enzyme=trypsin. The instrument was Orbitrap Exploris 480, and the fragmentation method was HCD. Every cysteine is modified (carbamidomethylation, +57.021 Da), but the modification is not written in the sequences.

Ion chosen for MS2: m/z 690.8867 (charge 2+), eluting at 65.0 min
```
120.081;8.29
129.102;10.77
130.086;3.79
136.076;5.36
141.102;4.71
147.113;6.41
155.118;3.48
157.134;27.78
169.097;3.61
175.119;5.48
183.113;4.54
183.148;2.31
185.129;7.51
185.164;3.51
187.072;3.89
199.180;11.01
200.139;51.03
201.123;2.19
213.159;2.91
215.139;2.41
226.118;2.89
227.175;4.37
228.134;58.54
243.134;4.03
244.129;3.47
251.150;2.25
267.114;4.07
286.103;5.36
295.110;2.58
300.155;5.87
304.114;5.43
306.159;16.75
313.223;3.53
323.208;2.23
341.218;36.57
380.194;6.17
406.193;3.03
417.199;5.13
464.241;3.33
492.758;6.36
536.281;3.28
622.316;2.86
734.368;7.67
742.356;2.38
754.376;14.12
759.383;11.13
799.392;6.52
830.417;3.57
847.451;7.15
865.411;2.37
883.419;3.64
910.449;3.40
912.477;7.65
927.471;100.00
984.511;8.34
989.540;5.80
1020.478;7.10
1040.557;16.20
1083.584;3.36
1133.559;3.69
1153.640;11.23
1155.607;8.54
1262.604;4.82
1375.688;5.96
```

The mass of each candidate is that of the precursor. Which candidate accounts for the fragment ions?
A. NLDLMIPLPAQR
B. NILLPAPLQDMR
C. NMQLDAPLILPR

B, NILLPAPLQDMR. Matching the b and y ions to the spectrum gives 3 for A, 11 for B and 2 for C.

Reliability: 99%
Ions assigned:
internal PA-CO: 141.102
internal PA: 169.097
y1: 175.119
internal IL-CO: 199.180
a2: 200.139
internal IL: 227.175
b2: 228.134
y2: 306.159
a3: 313.223
b3-H2O: 323.208
b3: 341.218
y6++: 380.194
y8++: 464.241
internal PAPLQD: 622.316
y6-NH3: 742.356
y6: 759.383
y7: 830.417
y8-NH3: 910.449
y8: 927.471
y9: 1040.557
y10: 1153.640